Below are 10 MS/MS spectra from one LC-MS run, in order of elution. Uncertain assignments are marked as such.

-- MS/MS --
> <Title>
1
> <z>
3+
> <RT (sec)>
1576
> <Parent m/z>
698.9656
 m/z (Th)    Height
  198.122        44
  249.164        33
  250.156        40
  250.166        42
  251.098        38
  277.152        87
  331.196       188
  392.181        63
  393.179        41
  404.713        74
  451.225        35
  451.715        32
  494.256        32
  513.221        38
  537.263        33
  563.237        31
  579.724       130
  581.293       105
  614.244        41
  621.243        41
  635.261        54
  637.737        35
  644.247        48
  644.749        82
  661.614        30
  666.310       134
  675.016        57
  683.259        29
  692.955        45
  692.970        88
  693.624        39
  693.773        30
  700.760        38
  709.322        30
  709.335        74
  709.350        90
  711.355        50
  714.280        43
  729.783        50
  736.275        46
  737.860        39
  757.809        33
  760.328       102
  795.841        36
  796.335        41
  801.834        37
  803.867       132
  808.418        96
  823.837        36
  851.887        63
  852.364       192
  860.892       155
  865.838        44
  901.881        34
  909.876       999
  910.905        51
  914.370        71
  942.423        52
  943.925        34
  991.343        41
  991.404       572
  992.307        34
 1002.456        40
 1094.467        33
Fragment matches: {"331.196": "y3+", "494.256": "y4+", "581.293": "y5+", "709.350": "y6+", "808.418": "y7+", "404.713": "y7++", "852.364": "y15++", "909.876": "y16++", "991.404": "y17++", "277.152": "b2+", "392.181": "b3+", "914.370": "b8+", "579.724": "b10++", "644.247": "b11++", "693.773": "b12++", "757.809": "b13++", "860.892": "y16-H3PO4++", "942.423": "y17-H3PO4++", "249.164": "a2+", "666.310": "precursor-H3PO4+++", "692.970": "precursor-H2O+++"}
Candidates:
1) IYDGGART[+79.9663]EDEVQSYPSK (confident)
Modified residues: phosphorylation on T8
Calculated mass: 2093.8943 Da
Protein's organism: Homo sapiens

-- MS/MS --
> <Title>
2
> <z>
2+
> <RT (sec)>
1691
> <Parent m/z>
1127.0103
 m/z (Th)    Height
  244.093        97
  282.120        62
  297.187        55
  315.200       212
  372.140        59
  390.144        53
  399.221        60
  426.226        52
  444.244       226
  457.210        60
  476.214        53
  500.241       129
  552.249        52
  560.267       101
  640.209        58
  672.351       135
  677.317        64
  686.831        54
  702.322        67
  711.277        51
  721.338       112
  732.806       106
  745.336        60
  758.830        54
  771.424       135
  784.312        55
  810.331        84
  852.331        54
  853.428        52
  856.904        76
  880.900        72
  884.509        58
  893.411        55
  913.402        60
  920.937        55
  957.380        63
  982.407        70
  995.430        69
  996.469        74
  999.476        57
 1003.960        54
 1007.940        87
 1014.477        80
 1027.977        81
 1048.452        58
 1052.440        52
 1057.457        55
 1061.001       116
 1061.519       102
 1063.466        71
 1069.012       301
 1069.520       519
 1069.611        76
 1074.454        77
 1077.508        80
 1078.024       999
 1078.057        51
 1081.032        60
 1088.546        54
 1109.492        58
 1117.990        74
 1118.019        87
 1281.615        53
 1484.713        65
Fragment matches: {"315.200": "y3+", "444.244": "y4+", "672.351": "y6+", "771.424": "y7+", "884.509": "y8+", "1069.611": "y10+", "500.241": "b5+", "297.187": "y3-H2O+", "426.226": "y4-H2O+", "957.380": "b10-H3PO4+", "732.806": "b14-H2O++", "920.937": "b18-H3PO4++", "1078.024": "precursor-H3PO4++", "1118.019": "precursor-H2O++"}
Candidates:
1) KGNAEGSS[+79.9663]DEEGKLVIDEPAK (possible)
2) KGNAEGS[+79.9663]SDEEGKLVIDEPAK (unlikely)
Protein's organism: Homo sapiens

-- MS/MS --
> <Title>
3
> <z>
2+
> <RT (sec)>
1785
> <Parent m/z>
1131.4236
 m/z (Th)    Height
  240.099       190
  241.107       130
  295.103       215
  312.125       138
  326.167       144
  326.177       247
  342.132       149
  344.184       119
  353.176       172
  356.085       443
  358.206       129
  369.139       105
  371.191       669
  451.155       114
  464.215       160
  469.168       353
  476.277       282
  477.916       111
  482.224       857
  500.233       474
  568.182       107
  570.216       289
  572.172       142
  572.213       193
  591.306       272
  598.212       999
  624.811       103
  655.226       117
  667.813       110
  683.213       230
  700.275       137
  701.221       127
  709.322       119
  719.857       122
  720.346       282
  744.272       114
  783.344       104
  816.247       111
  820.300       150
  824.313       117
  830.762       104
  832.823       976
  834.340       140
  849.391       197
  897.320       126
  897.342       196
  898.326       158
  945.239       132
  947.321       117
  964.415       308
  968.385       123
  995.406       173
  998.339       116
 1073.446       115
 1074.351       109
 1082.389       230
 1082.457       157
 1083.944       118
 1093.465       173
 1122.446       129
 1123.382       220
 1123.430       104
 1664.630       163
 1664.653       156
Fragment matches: {"476.277": "y4+", "591.306": "y5+", "720.346": "y6+", "849.391": "y7+", "964.415": "y8+", "1093.465": "y9+", "1664.630": "y14+", "832.823": "y14++", "897.342": "y15++", "356.085": "b3+", "469.168": "b4+", "598.212": "b5+", "824.313": "b7+", "358.206": "y3-NH3+", "995.406": "y17-H2O++", "371.191": "b4-H3PO4+", "451.155": "b4-H2O+", "500.233": "b5-H3PO4+", "570.216": "a5+", "701.221": "internal-PEDDDE"}
Candidates:
1) S[+79.9663]STLEPEDDDEDEEDTVTR (unlikely)
2) SS[+79.9663]TLEPEDDDEDEEDTVTR (unlikely)
3) SST[+79.9663]LEPEDDDEDEEDTVTR (unlikely)
Protein's organism: Homo sapiens

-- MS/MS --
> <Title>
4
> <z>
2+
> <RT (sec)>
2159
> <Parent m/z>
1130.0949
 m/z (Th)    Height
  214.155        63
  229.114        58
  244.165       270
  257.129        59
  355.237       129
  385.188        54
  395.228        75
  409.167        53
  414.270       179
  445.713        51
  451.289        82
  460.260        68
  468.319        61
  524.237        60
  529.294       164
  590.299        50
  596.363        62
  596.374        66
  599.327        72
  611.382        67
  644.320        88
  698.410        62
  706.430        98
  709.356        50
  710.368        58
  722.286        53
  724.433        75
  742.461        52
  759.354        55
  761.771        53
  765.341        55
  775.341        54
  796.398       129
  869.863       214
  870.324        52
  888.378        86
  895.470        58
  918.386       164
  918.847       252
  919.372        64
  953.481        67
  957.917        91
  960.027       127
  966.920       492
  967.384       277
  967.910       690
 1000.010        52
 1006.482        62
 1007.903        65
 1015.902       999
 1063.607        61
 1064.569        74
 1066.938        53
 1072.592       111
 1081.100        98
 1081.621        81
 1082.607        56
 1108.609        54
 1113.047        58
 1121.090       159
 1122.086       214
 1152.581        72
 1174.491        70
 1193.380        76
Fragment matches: {"244.165": "y2+", "709.356": "y6+", "796.398": "y7+", "895.470": "y8+", "355.237": "b3+", "468.319": "b4+", "596.374": "b5+", "724.433": "b6+", "1108.609": "b9+", "611.382": "y6-H3PO4+", "698.410": "y7-H3PO4+", "1006.482": "y9-NH3+", "451.289": "b4-NH3+", "706.430": "b6-H2O+", "1000.010": "b17-NH3++", "214.155": "a2+", "1081.100": "precursor-H3PO4++", "1121.090": "precursor-H2O++"}
Candidates:
1) QLLLQQQQQQQVSGLKS[+79.9663]PK (confident)
Modified residues: phosphorylation on S17
Calculated mass: 2258.1784 Da
Protein's organism: Homo sapiens

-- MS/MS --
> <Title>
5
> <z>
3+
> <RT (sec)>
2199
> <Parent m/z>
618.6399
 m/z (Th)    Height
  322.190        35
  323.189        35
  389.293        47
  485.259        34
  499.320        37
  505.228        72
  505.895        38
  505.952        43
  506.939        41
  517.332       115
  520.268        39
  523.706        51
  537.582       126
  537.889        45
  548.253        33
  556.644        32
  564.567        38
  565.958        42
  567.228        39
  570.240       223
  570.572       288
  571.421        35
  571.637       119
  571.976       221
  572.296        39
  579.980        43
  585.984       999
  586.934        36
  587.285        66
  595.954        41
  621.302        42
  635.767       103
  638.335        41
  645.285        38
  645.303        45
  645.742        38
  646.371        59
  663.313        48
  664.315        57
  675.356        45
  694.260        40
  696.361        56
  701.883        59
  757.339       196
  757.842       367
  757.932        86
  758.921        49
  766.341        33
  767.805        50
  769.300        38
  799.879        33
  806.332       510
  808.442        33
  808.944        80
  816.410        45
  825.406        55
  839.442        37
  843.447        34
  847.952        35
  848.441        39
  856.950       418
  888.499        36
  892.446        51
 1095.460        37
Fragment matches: {"517.332": "y4+", "646.371": "y5+", "888.499": "y7+", "808.442": "y13++", "1095.460": "b9+", "499.320": "y4-H2O+", "548.253": "b5-H2O+", "585.984": "precursor-H3PO4+++", "485.259": "internal-LEEI"}
Candidates:
1) AS[+79.9663]TLLRDEELEEIKK (likely)
2) AST[+79.9663]LLRDEELEEIKK (unlikely)
Protein's organism: Homo sapiens

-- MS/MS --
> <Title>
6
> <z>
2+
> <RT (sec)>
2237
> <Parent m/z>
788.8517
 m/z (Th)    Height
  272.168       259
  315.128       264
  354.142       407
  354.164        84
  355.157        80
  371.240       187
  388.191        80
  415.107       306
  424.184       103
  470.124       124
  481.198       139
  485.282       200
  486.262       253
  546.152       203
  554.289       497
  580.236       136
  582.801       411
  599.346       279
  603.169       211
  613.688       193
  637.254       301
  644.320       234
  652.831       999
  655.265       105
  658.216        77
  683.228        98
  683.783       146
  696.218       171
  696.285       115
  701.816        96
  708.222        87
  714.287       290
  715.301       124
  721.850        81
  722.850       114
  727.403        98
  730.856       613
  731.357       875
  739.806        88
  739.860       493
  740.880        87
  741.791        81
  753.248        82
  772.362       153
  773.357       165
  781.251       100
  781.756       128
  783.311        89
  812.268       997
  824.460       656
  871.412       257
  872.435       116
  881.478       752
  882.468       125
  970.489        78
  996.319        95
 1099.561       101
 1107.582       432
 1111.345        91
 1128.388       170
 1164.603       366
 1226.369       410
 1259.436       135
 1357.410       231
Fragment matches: {"272.168": "y2+", "371.240": "y3+", "486.262": "y4+", "599.346": "y5+", "727.403": "y6+", "824.460": "y7+", "881.478": "y8+", "1107.582": "y10+", "554.289": "y10++", "1164.603": "y11+", "582.801": "y11++", "701.816": "y13++", "470.124": "b5+", "696.218": "b7+", "753.248": "b8+", "652.831": "y13-H3PO4++", "315.128": "b4-H3PO4+", "655.265": "b8-H3PO4+", "739.860": "precursor-H3PO4++", "355.157": "internal-AGPE"}
Candidates:
1) SSS[+79.9663]AGPEGPQLDVPR (likely)
2) SS[+79.9663]SAGPEGPQLDVPR (unlikely)
3) S[+79.9663]SSAGPEGPQLDVPR (unlikely)
Protein's organism: Homo sapiens

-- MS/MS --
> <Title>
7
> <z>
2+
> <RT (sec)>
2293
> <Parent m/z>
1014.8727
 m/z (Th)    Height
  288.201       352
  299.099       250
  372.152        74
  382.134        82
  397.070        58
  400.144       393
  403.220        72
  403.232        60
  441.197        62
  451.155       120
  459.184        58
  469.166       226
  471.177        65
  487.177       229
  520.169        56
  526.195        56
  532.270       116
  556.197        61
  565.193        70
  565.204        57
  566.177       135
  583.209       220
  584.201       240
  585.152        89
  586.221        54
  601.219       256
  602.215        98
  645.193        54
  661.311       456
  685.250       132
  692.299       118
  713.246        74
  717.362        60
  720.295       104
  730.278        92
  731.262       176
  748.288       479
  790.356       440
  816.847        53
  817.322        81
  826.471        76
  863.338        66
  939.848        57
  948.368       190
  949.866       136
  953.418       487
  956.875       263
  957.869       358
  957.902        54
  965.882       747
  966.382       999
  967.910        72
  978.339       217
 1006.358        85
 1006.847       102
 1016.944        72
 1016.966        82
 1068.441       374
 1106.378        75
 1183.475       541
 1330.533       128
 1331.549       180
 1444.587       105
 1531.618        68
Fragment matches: {"288.201": "y2+", "403.232": "y3+", "532.270": "y4+", "661.311": "y5+", "790.356": "y6+", "953.418": "y7+", "1068.441": "y8+", "1183.475": "y9+", "1330.533": "y10+", "1444.587": "y11+", "1531.618": "y12+", "816.847": "y13++", "397.070": "b4+", "585.152": "b6+", "299.099": "b4-H3PO4+", "400.144": "b5-H3PO4+", "487.177": "b6-H3PO4+", "601.219": "b7-H3PO4+", "748.288": "b8-H3PO4+", "978.339": "b10-H3PO4+", "965.882": "precursor-H3PO4++", "1006.358": "precursor-NH3++", "966.382": "precursor-H3PO4++ M+1"}
Candidates:
1) GS[+79.9663]GDTSNFDDYEEEDIR (probable)
Modified residues: phosphorylation on S2
Calculated mass: 2027.7270 Da
Protein's organism: Homo sapiens

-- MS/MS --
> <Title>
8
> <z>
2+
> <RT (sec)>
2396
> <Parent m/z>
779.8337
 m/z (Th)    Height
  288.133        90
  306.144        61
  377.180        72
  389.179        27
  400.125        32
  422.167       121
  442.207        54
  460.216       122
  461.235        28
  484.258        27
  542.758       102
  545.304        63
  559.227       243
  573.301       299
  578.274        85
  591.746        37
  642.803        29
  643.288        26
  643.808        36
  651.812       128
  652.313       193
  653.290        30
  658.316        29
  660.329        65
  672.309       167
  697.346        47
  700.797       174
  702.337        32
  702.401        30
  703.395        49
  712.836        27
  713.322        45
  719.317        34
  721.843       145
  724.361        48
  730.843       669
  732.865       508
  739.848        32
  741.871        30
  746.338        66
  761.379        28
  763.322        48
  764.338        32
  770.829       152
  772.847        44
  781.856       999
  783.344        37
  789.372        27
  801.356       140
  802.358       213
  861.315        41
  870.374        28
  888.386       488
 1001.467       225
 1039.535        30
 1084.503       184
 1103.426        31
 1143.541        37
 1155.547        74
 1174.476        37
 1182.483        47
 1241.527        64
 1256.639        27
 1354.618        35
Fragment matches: {"422.167": "y3+", "559.227": "y4+", "672.309": "y5+", "801.356": "y6+", "888.386": "y7+", "1001.467": "y8+", "1182.483": "y9+", "591.746": "y9++", "700.797": "y11++", "306.144": "b3+", "377.180": "b4+", "783.344": "y6-H2O+", "870.374": "y7-H2O+", "1084.503": "y9-H3PO4+", "542.758": "y9-H3PO4++", "1155.547": "y10-H3PO4+", "578.274": "y10-H3PO4++", "651.812": "y11-H3PO4++", "702.337": "y12-H3PO4++", "288.133": "b3-H2O+", "460.216": "b5-H3PO4+", "573.301": "b6-H3PO4+", "660.329": "b7-H3PO4+", "789.372": "b8-H3PO4+", "730.843": "precursor-H3PO4++", "770.829": "precursor-H2O++", "400.125": "internal-FAT[+79.9663]", "652.313": "y11-H3PO4++ M+1"}
Candidates:
1) GTFAT[+79.9663]LSELHC[+57.0215]DK (confident)
Modified residues: phosphorylation on T5 and carbamidomethylation on C11
Calculated mass: 1557.6535 Da
Protein's organism: Homo sapiens

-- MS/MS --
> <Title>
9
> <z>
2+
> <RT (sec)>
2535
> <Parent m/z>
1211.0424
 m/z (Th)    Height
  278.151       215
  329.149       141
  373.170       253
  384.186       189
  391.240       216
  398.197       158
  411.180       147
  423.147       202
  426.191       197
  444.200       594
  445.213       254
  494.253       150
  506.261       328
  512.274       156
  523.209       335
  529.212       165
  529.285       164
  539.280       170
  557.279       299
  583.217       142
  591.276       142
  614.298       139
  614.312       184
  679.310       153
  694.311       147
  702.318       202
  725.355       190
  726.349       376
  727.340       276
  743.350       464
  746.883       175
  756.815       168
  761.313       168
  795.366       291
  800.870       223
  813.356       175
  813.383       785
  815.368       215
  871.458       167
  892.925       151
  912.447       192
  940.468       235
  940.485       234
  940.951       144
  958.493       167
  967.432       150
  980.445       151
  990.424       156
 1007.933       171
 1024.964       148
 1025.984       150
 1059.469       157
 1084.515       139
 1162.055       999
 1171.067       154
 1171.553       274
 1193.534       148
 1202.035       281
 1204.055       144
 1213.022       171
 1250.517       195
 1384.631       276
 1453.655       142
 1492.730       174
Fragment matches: {"278.151": "y2+", "391.240": "y3+", "506.261": "y4+", "726.349": "y6+", "813.383": "y7+", "912.447": "y8+", "1084.515": "y10+", "1171.553": "y11+", "1024.964": "y19++", "373.170": "b4+", "444.200": "b5+", "614.312": "b7+", "743.350": "b8+", "871.458": "b9+", "1250.517": "b12+", "795.366": "y7-H2O+", "980.445": "y18-H2O++", "426.191": "b5-H2O+", "539.280": "b6-H2O+", "725.355": "b8-H2O+", "940.468": "b10-H3PO4+", "1162.055": "precursor-H3PO4++", "1202.035": "precursor-H2O++", "423.147": "internal-SGYD"}
Candidates:
1) AATEALGEKS[+79.9663]PDSATVSGYDIMK (confident)
Modified residues: phosphorylation on S10
Calculated mass: 2420.0818 Da
Protein's organism: Homo sapiens

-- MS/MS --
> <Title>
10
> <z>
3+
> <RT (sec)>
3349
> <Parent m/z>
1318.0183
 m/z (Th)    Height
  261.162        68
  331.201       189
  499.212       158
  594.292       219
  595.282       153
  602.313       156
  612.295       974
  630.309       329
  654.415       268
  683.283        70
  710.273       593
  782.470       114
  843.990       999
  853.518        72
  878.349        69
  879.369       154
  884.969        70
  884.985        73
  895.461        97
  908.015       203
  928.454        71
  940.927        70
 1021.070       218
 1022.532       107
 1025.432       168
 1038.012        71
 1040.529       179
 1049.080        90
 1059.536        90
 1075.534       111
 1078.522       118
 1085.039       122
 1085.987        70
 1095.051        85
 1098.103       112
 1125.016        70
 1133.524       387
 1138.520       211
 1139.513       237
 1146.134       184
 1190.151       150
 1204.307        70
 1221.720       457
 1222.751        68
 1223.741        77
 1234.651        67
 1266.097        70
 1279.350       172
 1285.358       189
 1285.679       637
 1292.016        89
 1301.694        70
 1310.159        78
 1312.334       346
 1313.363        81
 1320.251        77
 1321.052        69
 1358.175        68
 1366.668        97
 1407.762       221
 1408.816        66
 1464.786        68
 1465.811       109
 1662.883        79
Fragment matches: {"331.201": "y3+", "654.415": "y6+", "782.470": "y7+", "853.518": "y8+", "1221.720": "y12+", "843.990": "y17++", "908.015": "y18++", "1049.080": "y21++", "1146.134": "y23++", "1407.762": "y28++", "710.273": "b7+", "878.349": "b9+", "1025.432": "b10+", "1138.520": "b11+", "1133.524": "b22++", "1266.097": "b25++", "499.212": "b6-H3PO4+", "612.295": "b7-H3PO4+", "1040.529": "b11-H3PO4+", "1125.016": "b22-NH3++", "1285.358": "precursor-H3PO4+++", "1312.334": "precursor-NH3+++", "1139.513": "b11+ M+1"}
Candidates:
1) S[+79.9663]PASSSLPAFLPTTHSPPGPQQPPASLPGLTAQPLLSPK (likely)

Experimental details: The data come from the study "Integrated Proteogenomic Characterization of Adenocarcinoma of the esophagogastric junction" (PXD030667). Derived from Homo sapiens. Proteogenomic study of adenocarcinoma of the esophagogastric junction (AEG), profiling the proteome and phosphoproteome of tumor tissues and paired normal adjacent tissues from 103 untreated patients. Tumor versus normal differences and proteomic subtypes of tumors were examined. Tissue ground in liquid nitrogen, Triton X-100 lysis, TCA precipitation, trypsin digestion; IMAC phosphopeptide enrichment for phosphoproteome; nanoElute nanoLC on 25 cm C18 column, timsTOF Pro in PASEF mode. The proteins underwent trypsin digestion.